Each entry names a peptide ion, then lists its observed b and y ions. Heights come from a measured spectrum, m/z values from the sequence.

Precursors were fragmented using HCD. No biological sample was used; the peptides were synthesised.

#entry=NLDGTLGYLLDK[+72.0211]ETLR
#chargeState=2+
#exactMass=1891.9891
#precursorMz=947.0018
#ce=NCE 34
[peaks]
(288.203 100) y2
(175.119 80) y1
(400.183 13) b4
(671.336 10) b7
(834.399 8) b8
(228.134 7) b2
(343.161 5) b3
//

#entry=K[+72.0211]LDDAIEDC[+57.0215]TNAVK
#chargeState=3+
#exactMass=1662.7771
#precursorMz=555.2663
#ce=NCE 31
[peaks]
(147.113 100) y1
(615.298 65) b5
(532.309 46) y5
(429.234 34) b3
(431.261 26) y4
(544.261 25) b4
(728.383 21) b6
(317.218 14) y3
(314.207 10) b2
(246.181 10) y2
(675.796 4) y12²⁺
(216.134 3) y4²⁺
(857.425 1) b7
//

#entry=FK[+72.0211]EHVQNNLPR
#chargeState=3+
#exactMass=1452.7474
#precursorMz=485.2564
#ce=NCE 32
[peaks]
(272.172 100) y2
(614.293 96) b4
(653.847 96) y10²⁺
(741.400 79) y6
(613.342 58) y5
(175.119 57) y1
(840.469 51) y7
(385.256 41) y3
(553.789 29) y9²⁺
(489.267 29) y8²⁺
(499.299 27) y4
(713.362 25) b5
(348.192 21) b2
(307.650 20) b4²⁺
(1069.506 11) b8
(357.184 11) b5²⁺
(478.235 10) b7²⁺
(535.257 10) b8²⁺
(421.214 9) b6²⁺
(955.463 8) b7
(136.589 8) y2²⁺
(591.799 7) b9²⁺
(977.528 5) y8
(420.738 4) y7²⁺
(193.132 3) y3²⁺
(307.174 1) y5²⁺
//

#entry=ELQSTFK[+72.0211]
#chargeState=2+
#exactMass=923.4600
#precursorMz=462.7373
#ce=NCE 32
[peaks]
(219.134 100) y1
(366.202 46) y2
(371.193 7) b3
(243.134 7) b2
(467.250 5) y3
(554.282 2) y4
(706.341 2) b6
(682.341 2) y5
(458.225 1) b4
(559.272 1) b5
//

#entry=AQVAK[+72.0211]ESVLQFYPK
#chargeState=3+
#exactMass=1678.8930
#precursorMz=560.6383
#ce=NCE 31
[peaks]
(244.166 100) y2
(147.113 90) y1
(200.103 74) b2
(795.440 69) y6
(682.356 50) y5
(299.171 43) b3
(407.229 36) y3
(554.297 28) y4
(370.208 27) b4
(699.367 24) b6
(570.325 18) b5
(491.274 14) y8²⁺
(786.399 13) b7
(894.508 12) y7
(398.224 12) y6²⁺
(885.468 12) b8
(981.540 10) y8
(285.666 9) b5²⁺
(1110.583 9) y9
(499.779 6) b9²⁺
(1310.699 3) y10
(718.875 2) b12²⁺
(998.552 2) b9
(655.853 2) y10²⁺
(393.703 2) b7²⁺
(277.652 1) y4²⁺
//

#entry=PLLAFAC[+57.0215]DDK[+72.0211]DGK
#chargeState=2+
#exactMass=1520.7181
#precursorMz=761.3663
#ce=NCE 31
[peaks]
(211.144 100) b2
(324.228 57) b3
(147.113 42) y1
(634.304 34) y5
(519.277 32) y4
(395.265 26) b4
(749.331 17) y6
(542.334 15) b5
(375.169 10) y6²⁺
(204.134 8) y2
(1318.598 6) b11
(613.371 2) b6
//

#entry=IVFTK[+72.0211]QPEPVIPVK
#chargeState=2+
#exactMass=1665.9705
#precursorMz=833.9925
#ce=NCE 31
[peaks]
(343.234 100) y3
(878.535 76) y8
(213.160 43) b2
(147.113 24) y1
(652.439 22) y6
(456.318 16) y4
(789.451 14) b6
(1307.757 14) y11
(661.392 9) b5
(1006.593 8) y9
(1454.825 8) y12
(461.276 7) b4
(1206.709 7) y10
(246.181 5) y2
(654.382 4) y11²⁺
(360.228 3) b3
(1211.667 3) b10
(555.386 2) y5
(1112.599 1) b9
(603.858 1) y10²⁺
(781.482 1) y7
(439.771 1) y8²⁺
(777.451 1) y13²⁺
(1015.546 1) b8
(1553.894 1) y13
//

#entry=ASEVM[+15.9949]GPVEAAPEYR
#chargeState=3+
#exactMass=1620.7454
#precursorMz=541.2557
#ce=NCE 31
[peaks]
(564.278 100) y4
(338.182 58) y2
(175.119 51) y1
(159.076 46) b2
(282.642 32) y4²⁺
(635.315 29) y5
(835.394 29) y7
(706.352 20) y6
(787.365 18) b8
(591.244 18) b6
(688.297 12) b7
(288.119 8) b3
(467.225 7) y3
(1088.537 6) y10
(987.445 2) b10
(916.408 2) b9
(534.223 1) b5
//

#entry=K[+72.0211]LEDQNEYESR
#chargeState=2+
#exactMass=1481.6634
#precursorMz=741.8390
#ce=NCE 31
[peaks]
(1169.471 100) y9
(314.207 51) b2
(1040.428 48) y8
(262.151 41) y2
(175.119 41) y1
(1282.555 31) y10
(797.342 29) y6
(554.257 27) y4
(925.401 26) y7
(443.250 24) b3
(391.194 14) y3
(683.299 13) y5
(558.277 9) b4
(686.336 5) b5
(546.746 2) b8²⁺
(611.267 1) b9²⁺
(465.214 1) b7²⁺
(800.378 1) b6
//

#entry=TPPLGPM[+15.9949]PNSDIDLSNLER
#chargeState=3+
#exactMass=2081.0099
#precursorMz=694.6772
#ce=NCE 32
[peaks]
(175.119 100) y1
(618.321 96) y5
(846.432 93) y7
(710.354 75) b7
(1123.509 50) b11
(731.405 50) y6
(466.266 47) b5
(531.289 30) y4
(959.516 28) y8
(409.245 26) b4
(199.108 25) b2
(304.162 20) y2
(921.450 19) b9
(1161.575 18) y10
(423.719 15) y7²⁺
(296.160 15) b3
(1372.670 14) y12
(1008.482 13) b10
(686.839 11) y12²⁺
(366.206 10) y6²⁺
(1236.593 10) b12
(480.261 5) y8²⁺
(563.319 5) b6
(760.357 4) y13²⁺
(266.148 3) y4²⁺
(417.246 3) y3
(1351.620 2) b13
(1275.618 2) y11
(1464.704 2) b14
//

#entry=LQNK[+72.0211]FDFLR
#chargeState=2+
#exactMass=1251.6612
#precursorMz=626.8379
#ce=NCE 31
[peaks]
(1011.526 100) y7
(242.150 50) b2
(697.367 45) y5
(550.298 31) y4
(175.119 29) y1
(435.271 25) y3
(897.483 17) y6
(356.193 11) b3
(556.309 10) b4
(288.203 8) y2
(1139.584 8) y8
(449.245 3) y6²⁺
(703.377 2) b5
(570.296 2) y8²⁺
(349.187 2) y5²⁺
(818.404 1) b6
(506.267 1) y7²⁺
(965.473 1) b7
//

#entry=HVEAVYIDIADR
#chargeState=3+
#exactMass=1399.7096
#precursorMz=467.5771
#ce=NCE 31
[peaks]
(589.294 100) y5
(536.283 73) b5
(474.267 69) y4
(175.119 68) y1
(699.346 52) b6
(361.183 44) y3
(437.214 41) b4
(702.378 27) y6
(237.135 23) b2
(927.457 17) b8
(366.177 8) b3
(290.146 8) y2
(812.430 5) b7
(433.224 4) y7²⁺
(865.441 3) y7
(518.277 2) y9²⁺
(350.177 2) b6²⁺
(351.693 1) y6²⁺
(237.637 1) y4²⁺
(556.293 1) b10²⁺
(219.111 1) b4²⁺
//

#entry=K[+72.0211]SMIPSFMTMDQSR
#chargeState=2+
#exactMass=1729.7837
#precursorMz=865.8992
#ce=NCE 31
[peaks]
(419.196 100) b3
(1199.518 86) y10
(288.155 46) b2
(175.119 31) y1
(722.325 27) y12²⁺
(1102.466 15) y9
(262.151 12) y2
(390.210 10) y3
(1312.602 10) y11
(505.237 8) y4
(636.277 8) y5
(868.365 7) y7
(737.325 5) y6
(532.280 5) b4
(600.263 4) y10²⁺
(994.474 3) b8
(1530.675 1) y13
(508.220 1) y8²⁺
(1443.643 1) y12
//